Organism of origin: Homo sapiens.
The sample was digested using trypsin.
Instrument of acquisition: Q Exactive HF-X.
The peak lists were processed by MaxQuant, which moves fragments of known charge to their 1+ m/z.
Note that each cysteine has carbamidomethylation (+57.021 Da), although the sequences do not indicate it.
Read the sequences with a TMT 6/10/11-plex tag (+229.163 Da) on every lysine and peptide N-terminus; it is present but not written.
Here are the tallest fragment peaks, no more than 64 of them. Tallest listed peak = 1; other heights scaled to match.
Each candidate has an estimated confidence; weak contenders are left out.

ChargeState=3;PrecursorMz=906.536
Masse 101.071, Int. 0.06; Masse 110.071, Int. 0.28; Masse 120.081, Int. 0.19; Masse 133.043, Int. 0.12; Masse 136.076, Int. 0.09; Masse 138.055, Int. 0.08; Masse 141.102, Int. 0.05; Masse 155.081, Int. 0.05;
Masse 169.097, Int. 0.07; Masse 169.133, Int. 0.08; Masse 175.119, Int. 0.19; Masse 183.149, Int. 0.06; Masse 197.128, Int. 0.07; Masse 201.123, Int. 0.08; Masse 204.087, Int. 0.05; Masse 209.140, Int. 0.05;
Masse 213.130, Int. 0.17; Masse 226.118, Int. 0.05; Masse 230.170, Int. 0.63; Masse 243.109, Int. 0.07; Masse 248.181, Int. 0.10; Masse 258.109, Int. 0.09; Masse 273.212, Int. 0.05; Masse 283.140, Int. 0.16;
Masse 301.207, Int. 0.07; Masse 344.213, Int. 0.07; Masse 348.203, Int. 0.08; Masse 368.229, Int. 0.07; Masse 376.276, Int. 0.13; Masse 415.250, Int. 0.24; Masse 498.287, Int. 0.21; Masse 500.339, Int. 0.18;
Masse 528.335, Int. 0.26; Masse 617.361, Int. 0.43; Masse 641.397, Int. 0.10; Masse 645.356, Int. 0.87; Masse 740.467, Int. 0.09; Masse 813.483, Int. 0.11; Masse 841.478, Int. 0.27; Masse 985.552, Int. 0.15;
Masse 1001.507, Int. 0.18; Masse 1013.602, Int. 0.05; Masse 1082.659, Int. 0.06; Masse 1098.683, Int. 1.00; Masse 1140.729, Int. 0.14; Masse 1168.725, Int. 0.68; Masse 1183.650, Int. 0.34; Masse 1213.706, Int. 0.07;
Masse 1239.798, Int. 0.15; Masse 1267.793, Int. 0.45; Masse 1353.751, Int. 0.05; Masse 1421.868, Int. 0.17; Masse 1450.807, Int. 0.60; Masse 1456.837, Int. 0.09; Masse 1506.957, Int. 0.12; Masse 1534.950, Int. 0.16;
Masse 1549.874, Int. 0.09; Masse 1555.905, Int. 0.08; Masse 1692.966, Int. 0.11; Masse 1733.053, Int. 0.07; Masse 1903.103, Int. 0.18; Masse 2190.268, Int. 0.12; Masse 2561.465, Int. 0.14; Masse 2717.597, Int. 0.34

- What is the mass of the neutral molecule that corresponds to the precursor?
  It comes to 2716.586 Da, via (m/z − 1.00728) × 3.

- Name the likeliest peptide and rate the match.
  ANIPWKVPGLPTPIENMILR
Certainty: very high, 99%

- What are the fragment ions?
  1168.73 = b6, 230.17 = cleaved tag, 1450.81 = y13, 1267.79 = b7, 2717.60 = parent, 1183.65 = y10, 528.34 = b3, 415.25 = b2, 175.12 = y1, 500.34 = a3, 1421.87 = b9, 1534.95 = b10, 985.55 = y8, 1239.80 = a7, 1140.73 = a6, 1506.96 = a10, 2190.27 = y17, 641.40 = int. PWK, 740.47 = int. PWKV, 1549.87 = y14, 301.21 = b1, 1733.05 = b12, 273.21 = a1, 1353.75 = y12